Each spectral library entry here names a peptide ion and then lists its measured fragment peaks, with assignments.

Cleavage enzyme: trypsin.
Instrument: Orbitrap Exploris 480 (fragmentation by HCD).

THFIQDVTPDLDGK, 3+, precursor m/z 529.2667
120.081 183 imm. F
129.102 999 y1-H2O
130.086 84 y1-NH3
136.076 67
143.118 91
147.113 161 y1
175.119 110
183.114 81
197.166 94
200.139 110
201.124 37
204.135 100 y2
211.144 47
212.103 38
213.088 55
228.964 70
228.995 66
233.167 41
239.114 166 b2
249.125 62
258.145 50
276.157 86
295.212 57
296.196 41
307.174 164
313.225 71
319.160 64 y3
322.667 87 y6²⁺
358.211 43
373.189 43 y7²⁺
386.181 167 b3
398.314 48
402.248 47
423.225 101
426.305 75
432.246 84 y4
441.197 106 PDLD internal
499.265 115 b4
502.303 41
504.242 41 FIQD internal
516.295 132
521.323 155
547.272 44 y5
589.326 97
613.343 476
627.327 54 b5
633.361 540
636.445 66
644.322 251 y6
655.864 42
688.347 101
730.342 170
742.350 211 b6
745.374 98 y7
746.441 256
748.356 67
783.510 42
817.443 241
830.466 48
843.425 152
859.529 300
861.446 87
912.552 52
930.554 500
Estimated probability: 99%

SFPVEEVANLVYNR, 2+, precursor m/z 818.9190
120.081 490 imm. F
129.066 130
129.102 819
130.086 133
136.076 723 imm. Y
143.118 98
147.113 310
159.113 155
169.134 895 PV-CO internal
173.129 135
175.119 275 y1
197.128 506 PV internal
199.180 149
200.139 175 NL-CO internal
201.123 217 VE-CO internal
207.113 490 a2
211.145 92
215.139 105
227.176 131
228.135 271 NL internal
228.974 145
229.117 157 VE internal
233.165 206
235.108 211 b2
240.099 100
242.187 193
249.159 174
261.159 374
297.119 272
326.171 320 PVE internal
332.159 102 b3
340.156 117
357.179 132
358.165 95
368.155 190
391.235 210
414.216 114
452.224 264 y3
455.214 384 PVEE internal
551.293 244 y4
554.290 224
641.331 99
655.343 100
664.383 116 y5
701.871 168 y12²⁺
740.402 99
764.364 114
778.420 362 y6
837.435 96
849.457 785 y7
877.446 148
948.526 469 y8
981.523 156
1041.546 171
1077.567 470 y9
1118.625 107
1136.635 465
1140.610 202
1188.610 96 y10-H2O
1189.595 106 y10-NH3
1206.611 999 y10
1244.650 101
1305.680 271 y11
1402.736 336 y12
Estimated probability: 99%

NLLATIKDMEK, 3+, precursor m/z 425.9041
120.081 475
129.102 999 y1-H2O
130.086 359 y1-NH3
136.076 277
141.102 206
143.118 351
145.097 88 AT-CO internal
147.113 605 y1
155.118 184
157.134 314 LA-CO internal
171.113 110
173.093 103 AT internal
175.119 132
183.113 250
183.149 165
185.129 189 LA internal
185.165 113
187.109 158
187.144 293 TI-CO internal
199.180 363 LL-CO internal
200.139 868 a2
201.123 70
207.114 121
211.144 149
213.160 70
215.140 127 TI internal
227.176 119 LL internal
228.135 162 b2
228.980 160
235.109 75
237.161 122
242.150 234
258.144 113 y2-H2O
268.166 109
279.171 144
288.204 77
307.166 135
308.195 108
313.187 298
382.207 128 y6²⁺
391.221 149
394.548 75
407.195 183 y3
414.554 214
432.729 309 y7²⁺
459.245 210 y8-H2O²⁺
461.242 113
468.247 673 y8²⁺
479.253 92
504.215 105 y4-H2O
515.785 97 y9-H2O²⁺
522.221 365 y4
524.788 315 y9²⁺
623.339 91
624.340 105
636.368 83
650.317 407 y5
691.338 71
720.430 87
763.398 230 y6
804.424 76
864.444 233 y7
917.491 90
935.486 169 y8
Estimated probability: 99%

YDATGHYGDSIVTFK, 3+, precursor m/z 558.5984
120.081 190 imm. F
129.102 343 y1-H2O
130.086 270 y1-NH3
136.076 999 imm. Y
143.118 41
147.045 47
147.113 228 y1
157.097 81
157.134 52
159.077 51
173.092 56
173.129 120
175.105 154
183.113 39
183.149 39
185.092 67
185.129 38
185.165 57
199.181 156
201.087 50
201.123 100
203.102 106
215.138 37
217.081 41
227.175 120
228.135 45
229.119 37
233.092 79
245.076 46
251.103 113 a2
258.181 59
260.197 54
279.097 89 b2
294.182 77 y2
316.112 45
372.227 42
388.693 48
395.228 88 y3
454.301 43
487.326 64
494.298 44 y4
503.826 39
528.294 47
562.298 44
583.794 44 y10²⁺
600.411 49
628.341 62
656.325 43
661.369 71
671.445 99
698.348 48 y13²⁺
755.867 41 y14²⁺
775.372 81
776.377 146
800.492 94
866.462 78 y8
867.454 42
881.449 48
888.466 43
889.464 86
903.445 49
915.516 320
1016.558 50
1029.526 104 y9
Estimated probability: 99%

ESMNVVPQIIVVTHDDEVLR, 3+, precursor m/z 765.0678
120.081 113
129.102 63
136.076 103
171.077 58
175.119 134 y1
186.124 137 NV-CO internal
189.087 77 a2
198.123 63 PQ-CO internal
199.071 175 b2-H2O
214.118 150 NV internal
217.082 129 b2
226.119 647 PQ internal
242.150 53 QI internal
246.090 248 MN internal
300.137 51
312.102 91
313.188 51 NVV internal
325.188 75 VPQ internal
330.112 168 b3-H2O
333.121 64 SMN internal
339.203 547 PQI internal
345.158 125 MNV internal
399.136 109
416.163 53
424.291 68
438.271 120 VPQI internal
442.222 50 y7²⁺
444.155 176 b4-H2O
445.142 83 b4-NH3
452.287 282 PQII internal
462.164 92 b4
498.202 88
515.231 71
516.219 91
516.319 94 y4
523.360 51
533.239 61 a5
543.222 298 b5-H2O
544.214 105
545.304 71
551.355 231 PQIIV internal
561.233 140 b5
591.809 55 y10²⁺
597.266 53
631.340 91 y5
648.351 70 y11²⁺
650.423 116 PQIIVV internal
704.894 141 y12²⁺
746.367 116 y6
747.383 48
760.414 85 y13-NH3²⁺
768.924 80 y13²⁺
799.933 78
817.449 999 y14²⁺
866.984 235 y15²⁺
883.426 241 y7
984.474 538 y8
1083.543 632 y9
1153.596 50
1182.611 639 y10
1295.695 499 y11
1408.781 257 y12
1536.840 56 y13
1633.895 180 y14
Estimated probability: 99%